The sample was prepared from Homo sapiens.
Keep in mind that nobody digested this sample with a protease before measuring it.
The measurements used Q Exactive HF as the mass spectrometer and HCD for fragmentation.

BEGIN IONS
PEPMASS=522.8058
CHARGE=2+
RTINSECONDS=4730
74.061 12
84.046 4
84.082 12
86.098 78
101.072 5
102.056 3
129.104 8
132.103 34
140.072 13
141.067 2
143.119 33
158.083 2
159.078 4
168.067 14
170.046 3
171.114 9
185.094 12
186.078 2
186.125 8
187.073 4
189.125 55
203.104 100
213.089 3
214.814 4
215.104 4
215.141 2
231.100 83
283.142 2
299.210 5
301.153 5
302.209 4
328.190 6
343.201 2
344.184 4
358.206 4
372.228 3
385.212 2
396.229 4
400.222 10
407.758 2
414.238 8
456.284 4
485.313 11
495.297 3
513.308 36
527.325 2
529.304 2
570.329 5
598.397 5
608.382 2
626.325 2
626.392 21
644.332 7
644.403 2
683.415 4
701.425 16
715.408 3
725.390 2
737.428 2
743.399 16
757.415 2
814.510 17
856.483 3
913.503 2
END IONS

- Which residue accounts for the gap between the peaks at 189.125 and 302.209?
  The match is leucine or isoleucine (L/I): gap 113.084, residue mass 113.084.

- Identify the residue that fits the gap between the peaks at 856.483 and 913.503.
  The peaks are 57.020 apart, matching glycine (G) with residue mass 57.021.

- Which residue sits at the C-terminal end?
  Leucine or isoleucine [L/I].

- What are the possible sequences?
  TEIGKDVIGL (0.99)

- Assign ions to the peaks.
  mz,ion
74.06,a1
84.05,imm. E-H2O
84.08,imm. K-NH3
86.10,imm. L/I
102.06,imm. E
132.10,y1
171.11,y2-H2O
186.13,internal GK
189.13,y2
203.10,a2
213.09,b2-H2O
215.10,internal DV
231.10,b2
299.21,internal IGK
301.15,internal GKD
302.21,y3
328.19,internal DVI
343.20,internal KDV
344.18,b3
385.21,internal DVIG
400.22,internal GKDV
407.76,y8 2+
414.24,internal IGKD
456.28,internal KDVI
529.30,b5
626.33,b6-H2O
626.39,y6-H2O
644.33,b6
644.40,y6
683.42,y7-H2O
701.43,y7
715.41,a7
725.39,b7-H2O
743.40,b7
814.51,y8
856.48,b8
913.50,b9

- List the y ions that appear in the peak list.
  y1, y2, y3, y6, y7 and y8.

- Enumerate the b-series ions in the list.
  b2, b3, b5, b6, b7, b8 and b9.

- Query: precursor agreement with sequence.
  Compared with the calculated m/z (522.8004), the error amounts to +10.3 ppm.